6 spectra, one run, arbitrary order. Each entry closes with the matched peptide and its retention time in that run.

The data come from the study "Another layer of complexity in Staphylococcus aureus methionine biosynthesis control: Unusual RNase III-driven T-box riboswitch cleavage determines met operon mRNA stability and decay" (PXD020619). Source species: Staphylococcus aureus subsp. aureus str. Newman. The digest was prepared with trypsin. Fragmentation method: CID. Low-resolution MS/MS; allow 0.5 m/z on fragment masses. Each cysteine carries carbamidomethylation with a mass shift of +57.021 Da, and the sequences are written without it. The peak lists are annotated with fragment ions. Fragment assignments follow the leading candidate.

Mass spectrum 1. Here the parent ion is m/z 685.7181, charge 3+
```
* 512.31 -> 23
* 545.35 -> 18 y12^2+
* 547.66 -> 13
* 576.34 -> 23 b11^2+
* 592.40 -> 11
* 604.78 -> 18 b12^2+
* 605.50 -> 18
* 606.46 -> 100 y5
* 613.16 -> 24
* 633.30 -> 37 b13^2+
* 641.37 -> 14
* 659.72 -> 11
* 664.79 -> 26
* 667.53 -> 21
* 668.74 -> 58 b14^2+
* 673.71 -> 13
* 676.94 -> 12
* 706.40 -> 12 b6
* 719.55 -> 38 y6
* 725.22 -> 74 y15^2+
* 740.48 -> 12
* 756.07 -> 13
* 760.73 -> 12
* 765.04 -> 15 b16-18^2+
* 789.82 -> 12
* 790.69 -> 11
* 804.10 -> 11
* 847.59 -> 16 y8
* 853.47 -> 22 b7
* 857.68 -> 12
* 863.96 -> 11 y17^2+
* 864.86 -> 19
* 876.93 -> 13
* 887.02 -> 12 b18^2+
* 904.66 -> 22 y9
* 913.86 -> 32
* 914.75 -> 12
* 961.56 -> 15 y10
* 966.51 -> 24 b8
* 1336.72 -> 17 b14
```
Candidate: QVTDYVFIGAGGGAIPLLQK[Label:13C(6)15N(2)] (99%)
Eluted at 132.1 min

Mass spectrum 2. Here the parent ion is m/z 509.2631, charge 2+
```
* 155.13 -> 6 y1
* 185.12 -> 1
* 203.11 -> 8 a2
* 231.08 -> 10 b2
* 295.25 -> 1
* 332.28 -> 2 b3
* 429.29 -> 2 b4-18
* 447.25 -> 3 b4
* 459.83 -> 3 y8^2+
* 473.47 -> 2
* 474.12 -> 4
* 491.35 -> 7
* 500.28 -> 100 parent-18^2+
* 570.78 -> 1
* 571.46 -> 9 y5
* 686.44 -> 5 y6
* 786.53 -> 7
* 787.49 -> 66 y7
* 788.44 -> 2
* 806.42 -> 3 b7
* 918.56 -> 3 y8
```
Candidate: VMTDPYVGK[Label:13C(6)15N(2)] (99%)
Eluted at 47.4 min

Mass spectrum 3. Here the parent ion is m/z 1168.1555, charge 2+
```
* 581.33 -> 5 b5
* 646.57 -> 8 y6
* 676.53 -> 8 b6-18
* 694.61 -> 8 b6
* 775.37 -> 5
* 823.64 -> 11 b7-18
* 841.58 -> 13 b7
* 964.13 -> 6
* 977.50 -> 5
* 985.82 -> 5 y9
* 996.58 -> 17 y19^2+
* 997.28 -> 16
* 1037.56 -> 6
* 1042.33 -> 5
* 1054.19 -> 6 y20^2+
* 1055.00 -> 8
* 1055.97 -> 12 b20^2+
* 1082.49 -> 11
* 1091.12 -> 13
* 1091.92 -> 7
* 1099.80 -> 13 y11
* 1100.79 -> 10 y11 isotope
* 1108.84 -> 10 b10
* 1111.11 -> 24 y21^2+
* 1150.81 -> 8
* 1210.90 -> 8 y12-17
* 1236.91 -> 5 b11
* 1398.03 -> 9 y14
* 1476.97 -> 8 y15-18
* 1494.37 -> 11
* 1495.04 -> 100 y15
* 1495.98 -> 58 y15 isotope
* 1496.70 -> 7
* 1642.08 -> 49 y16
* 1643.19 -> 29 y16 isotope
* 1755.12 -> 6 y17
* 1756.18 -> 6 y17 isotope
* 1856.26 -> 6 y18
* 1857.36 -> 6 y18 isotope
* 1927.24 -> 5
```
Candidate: DIDK[Label:13C(6)15N(2)]TIFPGIQGGPLEHVIAAK[Label:13C(6)15N(2)] (99%)
Eluted at 116.2 min

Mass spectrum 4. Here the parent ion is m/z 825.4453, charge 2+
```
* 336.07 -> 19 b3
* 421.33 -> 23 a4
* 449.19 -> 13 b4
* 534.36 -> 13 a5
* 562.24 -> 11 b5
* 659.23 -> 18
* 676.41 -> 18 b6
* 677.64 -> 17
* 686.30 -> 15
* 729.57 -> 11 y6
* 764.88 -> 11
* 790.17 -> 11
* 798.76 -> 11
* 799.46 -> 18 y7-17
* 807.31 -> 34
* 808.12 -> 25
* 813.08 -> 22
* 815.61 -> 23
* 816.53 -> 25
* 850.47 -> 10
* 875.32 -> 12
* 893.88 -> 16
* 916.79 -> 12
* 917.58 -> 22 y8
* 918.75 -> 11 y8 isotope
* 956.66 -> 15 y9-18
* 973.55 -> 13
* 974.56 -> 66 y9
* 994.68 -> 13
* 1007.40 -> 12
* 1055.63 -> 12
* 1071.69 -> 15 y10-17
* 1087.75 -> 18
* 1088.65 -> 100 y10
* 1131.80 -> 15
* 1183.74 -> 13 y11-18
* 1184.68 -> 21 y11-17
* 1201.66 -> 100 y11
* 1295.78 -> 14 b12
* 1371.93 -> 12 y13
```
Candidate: FMGILNGTSNFILSK[Label:13C(6)15N(2)] (99%)
Eluted at 122.8 min

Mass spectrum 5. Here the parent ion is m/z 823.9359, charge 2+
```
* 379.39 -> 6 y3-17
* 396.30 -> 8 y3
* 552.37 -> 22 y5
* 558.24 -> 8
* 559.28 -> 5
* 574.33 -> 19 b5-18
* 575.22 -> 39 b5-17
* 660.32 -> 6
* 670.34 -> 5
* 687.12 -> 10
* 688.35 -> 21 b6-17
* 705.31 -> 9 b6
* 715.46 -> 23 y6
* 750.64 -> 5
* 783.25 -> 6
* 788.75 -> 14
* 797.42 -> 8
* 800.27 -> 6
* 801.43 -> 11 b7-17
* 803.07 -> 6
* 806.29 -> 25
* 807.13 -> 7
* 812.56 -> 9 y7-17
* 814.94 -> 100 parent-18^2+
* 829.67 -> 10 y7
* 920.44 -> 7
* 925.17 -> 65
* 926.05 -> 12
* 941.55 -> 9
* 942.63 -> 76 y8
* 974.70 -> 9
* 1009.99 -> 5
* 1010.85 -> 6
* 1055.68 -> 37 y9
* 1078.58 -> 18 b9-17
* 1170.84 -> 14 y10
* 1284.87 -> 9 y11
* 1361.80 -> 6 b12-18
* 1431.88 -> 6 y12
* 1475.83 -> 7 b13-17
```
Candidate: QSFNDILNYGVQIK[Label:13C(6)15N(2)] (99%)
Eluted at 115.1 min

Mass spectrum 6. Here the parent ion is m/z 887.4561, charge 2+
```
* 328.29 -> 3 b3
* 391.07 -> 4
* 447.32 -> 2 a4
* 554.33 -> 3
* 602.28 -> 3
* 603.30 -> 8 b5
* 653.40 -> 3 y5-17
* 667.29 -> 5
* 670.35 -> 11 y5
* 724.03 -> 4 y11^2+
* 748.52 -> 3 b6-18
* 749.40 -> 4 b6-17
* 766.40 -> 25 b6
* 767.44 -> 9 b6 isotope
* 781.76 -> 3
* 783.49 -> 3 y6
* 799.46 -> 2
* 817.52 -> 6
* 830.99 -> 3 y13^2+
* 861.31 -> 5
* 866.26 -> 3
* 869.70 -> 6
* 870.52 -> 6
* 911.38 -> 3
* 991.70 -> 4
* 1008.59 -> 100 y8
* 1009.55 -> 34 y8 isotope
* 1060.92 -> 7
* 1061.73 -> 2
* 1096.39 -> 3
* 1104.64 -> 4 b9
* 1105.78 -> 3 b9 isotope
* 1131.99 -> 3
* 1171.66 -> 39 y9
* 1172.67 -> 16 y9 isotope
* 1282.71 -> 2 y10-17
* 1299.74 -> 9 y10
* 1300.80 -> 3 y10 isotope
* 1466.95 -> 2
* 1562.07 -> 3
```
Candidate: IVDFQYPQLNEIER[Label:13C(6)15N(4)] (99%)
Eluted at 105.9 min